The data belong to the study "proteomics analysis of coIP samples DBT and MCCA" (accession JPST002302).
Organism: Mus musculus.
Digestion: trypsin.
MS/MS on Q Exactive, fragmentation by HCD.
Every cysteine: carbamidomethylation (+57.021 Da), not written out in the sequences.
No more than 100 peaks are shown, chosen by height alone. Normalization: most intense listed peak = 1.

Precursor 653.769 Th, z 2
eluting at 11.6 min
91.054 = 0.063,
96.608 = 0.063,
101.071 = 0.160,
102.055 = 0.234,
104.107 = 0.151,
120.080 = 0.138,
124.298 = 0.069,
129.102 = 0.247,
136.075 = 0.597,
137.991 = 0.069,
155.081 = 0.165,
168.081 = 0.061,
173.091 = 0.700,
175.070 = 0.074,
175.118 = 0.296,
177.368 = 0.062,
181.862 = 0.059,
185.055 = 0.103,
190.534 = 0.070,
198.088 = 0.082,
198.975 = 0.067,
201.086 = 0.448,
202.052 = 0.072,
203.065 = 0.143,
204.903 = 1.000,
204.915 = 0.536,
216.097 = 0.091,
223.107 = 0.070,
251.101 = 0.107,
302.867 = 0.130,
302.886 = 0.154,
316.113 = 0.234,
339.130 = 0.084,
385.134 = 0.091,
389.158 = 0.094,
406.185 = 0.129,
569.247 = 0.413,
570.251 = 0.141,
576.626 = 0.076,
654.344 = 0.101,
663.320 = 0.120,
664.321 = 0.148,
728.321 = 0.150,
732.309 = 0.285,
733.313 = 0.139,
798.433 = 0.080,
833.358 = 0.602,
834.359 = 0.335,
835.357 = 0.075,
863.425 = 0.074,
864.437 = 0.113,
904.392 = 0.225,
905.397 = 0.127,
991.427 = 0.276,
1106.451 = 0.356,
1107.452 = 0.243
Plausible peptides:
  AEDSATYYCAR [99%]
PTMs: only the fixed ones | Intensity explained: 58% | Cleavages seen: 8 of 10 | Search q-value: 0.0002 | Observed mass: 1305.523 Da
Peak identities: 175.118 [y1], 406.185 [y3], 569.247 [y4], 732.309 [y5], 833.358 [y6], 904.392 [y7], 991.427 [y8], 1106.451 [y9], 201.086 [b2], 316.113 [b3], 389.158 [y3-17], 385.134 [b4-18], 173.091 [a2], 175.070 [internal DS-28], 185.055 [internal DS-18], 203.065 [internal DS], 102.055 [imm. E], 136.075 [imm. Y], 570.251 [y4 isotope], 733.313 [y5 isotope], 834.359 [y6 isotope], 835.357 [y6 2nd isotope], 905.397 [y7 isotope], 1107.452 [y9 isotope]